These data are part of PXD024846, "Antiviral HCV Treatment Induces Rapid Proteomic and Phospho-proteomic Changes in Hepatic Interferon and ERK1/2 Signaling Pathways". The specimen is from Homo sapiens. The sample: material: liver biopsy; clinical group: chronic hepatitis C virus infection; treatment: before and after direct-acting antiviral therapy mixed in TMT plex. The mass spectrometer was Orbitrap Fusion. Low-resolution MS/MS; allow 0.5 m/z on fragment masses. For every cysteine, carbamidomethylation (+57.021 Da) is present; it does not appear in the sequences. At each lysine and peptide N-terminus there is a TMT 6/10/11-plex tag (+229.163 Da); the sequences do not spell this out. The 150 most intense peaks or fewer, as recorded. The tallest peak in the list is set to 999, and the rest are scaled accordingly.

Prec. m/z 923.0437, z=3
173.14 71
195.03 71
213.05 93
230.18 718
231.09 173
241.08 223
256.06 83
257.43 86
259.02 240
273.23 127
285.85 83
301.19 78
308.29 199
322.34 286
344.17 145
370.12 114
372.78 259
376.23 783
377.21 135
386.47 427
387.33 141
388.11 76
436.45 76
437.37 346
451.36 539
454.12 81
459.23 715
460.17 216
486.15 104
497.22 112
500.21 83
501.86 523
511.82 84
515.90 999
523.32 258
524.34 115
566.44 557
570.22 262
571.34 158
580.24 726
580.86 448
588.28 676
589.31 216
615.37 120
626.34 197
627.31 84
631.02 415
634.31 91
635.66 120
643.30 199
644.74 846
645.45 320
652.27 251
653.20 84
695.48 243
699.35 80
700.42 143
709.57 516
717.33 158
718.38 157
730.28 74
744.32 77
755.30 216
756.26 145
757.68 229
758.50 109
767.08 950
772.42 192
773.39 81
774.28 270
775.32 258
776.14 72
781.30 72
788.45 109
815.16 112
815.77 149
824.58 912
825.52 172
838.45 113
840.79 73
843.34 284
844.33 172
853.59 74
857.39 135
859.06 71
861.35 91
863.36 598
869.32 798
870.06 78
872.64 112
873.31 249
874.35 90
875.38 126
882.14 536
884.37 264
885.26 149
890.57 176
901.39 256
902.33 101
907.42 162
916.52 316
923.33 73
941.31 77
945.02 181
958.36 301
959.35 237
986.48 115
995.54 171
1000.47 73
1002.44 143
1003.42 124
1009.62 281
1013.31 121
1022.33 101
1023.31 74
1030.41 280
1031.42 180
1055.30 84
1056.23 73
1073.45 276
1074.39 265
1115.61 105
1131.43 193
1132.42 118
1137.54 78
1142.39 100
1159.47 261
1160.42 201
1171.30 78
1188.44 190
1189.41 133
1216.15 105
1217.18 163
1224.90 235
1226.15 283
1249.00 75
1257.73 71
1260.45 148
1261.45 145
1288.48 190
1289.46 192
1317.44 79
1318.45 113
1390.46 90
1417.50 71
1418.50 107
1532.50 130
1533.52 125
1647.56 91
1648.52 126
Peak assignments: 376.23: y(1), 523.32: y(2), 652.27: y(3), 781.30: y(4), 838.45: y(5), 869.32: y(12)++, 643.30: b(4), 322.34: b(4)++, 772.42: b(5), 901.39: b(6), 451.36: b(6)++, 1030.41: b(7), 515.90: b(7)++, 1159.47: b(8), 580.24: b(8)++, 1288.48: b(9), 644.74: b(9)++, 1417.50: b(10), 709.57: b(10)++, 767.08: b(11)++, 1647.56: b(12), 824.58: b(12)++, 882.14: b(13)++, 634.31: y(3)-H2O, 907.42: y(6)-H3PO4, 1137.54: y(8)-H3PO4, 626.34: b(4)-NH3, 916.52: b(14)-H3PO4++, 945.02: b(15)-H3PO4++, 1009.62: b(16)-H3PO4++, 744.32: a(5), 386.47: b(1) or b(5)++, 890.57: precursor-H3PO4+++, 377.21: y(1) isotope, 524.34: y(2) isotope, 627.31: b(4)-NH3 isotope, 653.20: y(3) isotope, 773.39: b(5) isotope, 902.33: b(6) isotope, 1031.42: b(7) isotope, 1160.42: b(8) isotope, 1289.46: b(9) isotope
Sequence: RGAEEEEEEEDDDS[+79.9663]GEEM[+15.9949]K
Confidence: very high, 99%
Mods: phosphorylation on S14 and oxidation on M18
Precursor error: -0.4 ppm
Backbone bonds with an ion: 15 of 18
Taxon: Homo sapiens
Order taken from the database: R1-E4